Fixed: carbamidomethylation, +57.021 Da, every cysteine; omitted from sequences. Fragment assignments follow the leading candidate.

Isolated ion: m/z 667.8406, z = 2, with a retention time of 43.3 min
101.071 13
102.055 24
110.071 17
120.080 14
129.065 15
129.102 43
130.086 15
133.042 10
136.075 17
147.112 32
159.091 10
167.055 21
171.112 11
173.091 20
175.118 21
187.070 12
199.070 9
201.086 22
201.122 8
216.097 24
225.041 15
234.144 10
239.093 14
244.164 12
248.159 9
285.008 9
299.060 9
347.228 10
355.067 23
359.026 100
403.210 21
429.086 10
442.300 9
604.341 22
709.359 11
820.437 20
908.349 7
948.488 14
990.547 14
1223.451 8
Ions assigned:
y1 147.112
y2 234.144
y3 347.228
y8 820.437
y10 990.547
b2 216.097
y1-H2O 129.102
y1-NH3 130.086
b2-NH3 199.070
immonium E 102.055
Peptide matches:
  TNEGLSSEAVISK	0.99
Molecular formula: C55H95N15O23
Theoretical neutral mass: 1333.6725 Da
Precursor mass error: -4.4 ppm
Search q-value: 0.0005
Order not fixed by the main ion series: T1-N2, G4-L5, S6-V10

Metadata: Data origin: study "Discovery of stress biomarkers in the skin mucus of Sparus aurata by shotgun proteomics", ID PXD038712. Sampled organism(s): Sparus aurata. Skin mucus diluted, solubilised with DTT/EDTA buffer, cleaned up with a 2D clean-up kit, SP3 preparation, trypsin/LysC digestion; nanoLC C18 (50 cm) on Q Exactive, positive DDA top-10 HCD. Sample details: material: skin mucus; treatment: hypoxia. The proteins had been digested by trypsin. MS used: Q Exactive.